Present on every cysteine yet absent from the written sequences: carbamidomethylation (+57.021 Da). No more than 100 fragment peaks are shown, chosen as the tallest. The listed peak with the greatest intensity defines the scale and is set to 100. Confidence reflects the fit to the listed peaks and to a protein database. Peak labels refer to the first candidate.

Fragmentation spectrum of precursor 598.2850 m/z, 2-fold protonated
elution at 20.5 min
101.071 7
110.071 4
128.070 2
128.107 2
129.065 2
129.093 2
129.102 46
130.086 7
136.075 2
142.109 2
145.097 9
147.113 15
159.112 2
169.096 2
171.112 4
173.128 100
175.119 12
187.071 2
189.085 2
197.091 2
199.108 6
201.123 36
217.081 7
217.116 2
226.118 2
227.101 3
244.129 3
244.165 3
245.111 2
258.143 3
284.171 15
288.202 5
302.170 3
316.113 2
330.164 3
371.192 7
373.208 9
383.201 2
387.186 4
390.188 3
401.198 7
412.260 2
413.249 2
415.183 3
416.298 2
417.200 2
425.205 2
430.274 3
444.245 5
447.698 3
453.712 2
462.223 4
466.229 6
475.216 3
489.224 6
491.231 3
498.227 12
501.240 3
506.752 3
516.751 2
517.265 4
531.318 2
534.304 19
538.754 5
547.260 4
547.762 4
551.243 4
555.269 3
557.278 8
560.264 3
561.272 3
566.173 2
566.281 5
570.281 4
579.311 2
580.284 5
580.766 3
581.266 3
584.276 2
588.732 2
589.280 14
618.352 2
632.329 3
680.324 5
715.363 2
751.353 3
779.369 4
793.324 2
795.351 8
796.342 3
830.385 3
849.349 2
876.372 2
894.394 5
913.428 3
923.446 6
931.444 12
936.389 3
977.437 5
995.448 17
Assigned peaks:
y1 +R: 175.12
y2 +L: 288.20
y5 +SEQ: 632.33
y6 +M(+15.99): 779.37
y6++: 390.19
y7 +D: 894.39
y7++: 447.70
y8 +T: 995.45
y8++: 498.23
y9++ +V: 547.76
b2 +TV: 201.12
b3 +T: 302.17
b4 +D: 417.20
y7-H2O: 876.37
y8-CH4SO: 931.44
y8-H2O: 977.44
y8-CH4SO++: 466.23
y8-H2O++: 489.22
y9-H2O++: 538.75
a2: 173.13
prec-CH4SO++: 566.28
prec-H2O++: 589.28
int. EQL: 371.19
immonium Q: 101.07
Match: TVTDM(+15.99)SEQLR
P(correct): 0.99
Molecular formula: C47H82N14O20S
Calculated mass: 1194.5551 Da
Precursor error: +0.3 ppm
Share of listed intensity explained: 46%
Neutral mass: 1194.555 Da
Order not fixed by the main ion series: S6-Q8

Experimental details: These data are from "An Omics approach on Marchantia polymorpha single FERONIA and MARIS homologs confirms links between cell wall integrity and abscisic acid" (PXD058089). Organism(s): Marchantia polymorpha. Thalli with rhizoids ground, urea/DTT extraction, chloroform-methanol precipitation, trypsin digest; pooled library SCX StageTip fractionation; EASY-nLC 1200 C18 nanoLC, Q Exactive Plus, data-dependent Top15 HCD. Sample details: run type: fraction series; material: thallus with rhizoids; pooled conditions: Tak-1, Tak-2, Mpfer-1, Mpmri-1; extract: strong cation exchange fractionation; fraction: SCX fraction 7. The protease here was trypsin. Mass spectrometer Q Exactive Plus, fragmentation HCD.